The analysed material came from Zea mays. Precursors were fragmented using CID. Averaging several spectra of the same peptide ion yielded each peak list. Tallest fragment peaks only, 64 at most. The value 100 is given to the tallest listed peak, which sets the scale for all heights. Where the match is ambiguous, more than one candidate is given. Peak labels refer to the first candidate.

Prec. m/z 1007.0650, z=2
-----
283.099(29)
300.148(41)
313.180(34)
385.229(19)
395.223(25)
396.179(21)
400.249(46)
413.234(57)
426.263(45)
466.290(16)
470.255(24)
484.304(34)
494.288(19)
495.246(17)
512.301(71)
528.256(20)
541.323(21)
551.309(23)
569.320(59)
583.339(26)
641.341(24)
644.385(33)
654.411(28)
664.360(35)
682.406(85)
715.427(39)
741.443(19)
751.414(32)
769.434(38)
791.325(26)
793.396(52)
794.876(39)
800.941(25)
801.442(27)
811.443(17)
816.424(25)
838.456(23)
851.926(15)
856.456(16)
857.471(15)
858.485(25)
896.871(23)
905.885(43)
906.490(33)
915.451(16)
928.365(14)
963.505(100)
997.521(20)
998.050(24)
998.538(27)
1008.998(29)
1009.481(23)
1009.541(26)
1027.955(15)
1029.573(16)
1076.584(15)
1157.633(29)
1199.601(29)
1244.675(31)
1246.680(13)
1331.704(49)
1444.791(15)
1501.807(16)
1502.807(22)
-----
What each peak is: b3 = 300.148, b4-H2O = 395.223, b4 = 413.234, a5 = 484.304, b5-H2O = 494.288, b5 = 512.301, a6 = 541.323, b6-H2O = 551.309, b6 = 569.320, y6 = 644.385, a7 = 654.411, b7 = 682.406, y7 = 715.427, a8 = 741.443, y16++ = 751.414, b8 = 769.434, y17++ = 800.941, y17++ isotope = 801.442, b9-H2O = 838.456, b9 = 856.456, y18++ = 857.471, prec-H2O++ = 998.050, prec-NH3++ = 998.538, y10 = 1029.573, y12 = 1157.633, b13 = 1199.601, y13 = 1244.675, y14 = 1331.704, y15 = 1444.791, y16 = 1501.807, y16 isotope = 1502.807
Hits:
1. EGLLVGISSGANTVAALELAK 0.99
Modifications: none
Monoisotopic mass: 2012.1154 Da
Cleavages seen: 11 of 20